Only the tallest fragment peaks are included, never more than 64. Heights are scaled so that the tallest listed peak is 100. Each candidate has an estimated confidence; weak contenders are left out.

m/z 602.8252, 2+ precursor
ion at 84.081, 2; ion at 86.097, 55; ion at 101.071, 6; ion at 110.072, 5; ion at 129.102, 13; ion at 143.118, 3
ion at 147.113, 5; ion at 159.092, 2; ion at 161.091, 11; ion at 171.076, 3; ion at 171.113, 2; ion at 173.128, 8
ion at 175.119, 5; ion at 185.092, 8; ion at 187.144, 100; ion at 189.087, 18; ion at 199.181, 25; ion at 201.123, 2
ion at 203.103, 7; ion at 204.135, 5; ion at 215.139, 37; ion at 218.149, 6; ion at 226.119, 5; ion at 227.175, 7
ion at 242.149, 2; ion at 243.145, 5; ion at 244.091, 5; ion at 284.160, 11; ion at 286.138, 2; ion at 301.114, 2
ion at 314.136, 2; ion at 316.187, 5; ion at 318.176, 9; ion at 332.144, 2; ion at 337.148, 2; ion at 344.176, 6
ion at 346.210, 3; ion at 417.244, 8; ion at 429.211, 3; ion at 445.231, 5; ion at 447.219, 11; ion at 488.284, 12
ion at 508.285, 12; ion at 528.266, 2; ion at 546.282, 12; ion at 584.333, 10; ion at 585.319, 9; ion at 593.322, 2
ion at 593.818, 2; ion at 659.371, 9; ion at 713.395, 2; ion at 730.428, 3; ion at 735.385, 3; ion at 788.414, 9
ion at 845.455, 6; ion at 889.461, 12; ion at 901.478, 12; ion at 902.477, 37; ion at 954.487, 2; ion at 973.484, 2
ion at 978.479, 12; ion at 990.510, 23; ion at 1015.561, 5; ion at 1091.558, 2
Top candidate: TLTTEIVENKG
Estimated confidence: very strong
Mods: none
Theoretical neutral mass: 1203.6347 Da
Precursor mass error: +1.0 ppm
Share of listed intensity explained: 52%
Backbone bonds with an ion: 7 of 10
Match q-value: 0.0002
Species: Psylliodes chrysocephalus
Precursor neutral mass: 1203.636 Da
Annotated peaks: [(187.144, "a2"), (86.097, "imm. L/I"), (215.139, "b2"), (990.510, "y9"), (546.282, "b5"), (889.461, "y8"), (447.219, "y4"), (318.176, "y3"), (788.414, "y7"), (185.092, "internal TT-H2O"), (203.103, "internal TT"), (204.135, "y2"), (243.145, "internal NK"), (316.187, "b3"), (244.091, "internal EN"), (445.231, "y8++"), (429.211, "y4-H2O"), (973.484, "y9-NH3"), (593.818, "prec-H2O++"), (528.266, "b5-H2O"), (314.136, "internal TTE-H2O"), (84.081, "imm. K-NH3"), (332.144, "internal TTE")]

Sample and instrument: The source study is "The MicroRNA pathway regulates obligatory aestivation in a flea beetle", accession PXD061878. The material is from Psylliodes chrysocephalus. Recorded for this sample: material: whole body, adult females (pool of 4). Digestion was done with trypsin. Recorded with HCD fragmentation (instrument: Q Exactive).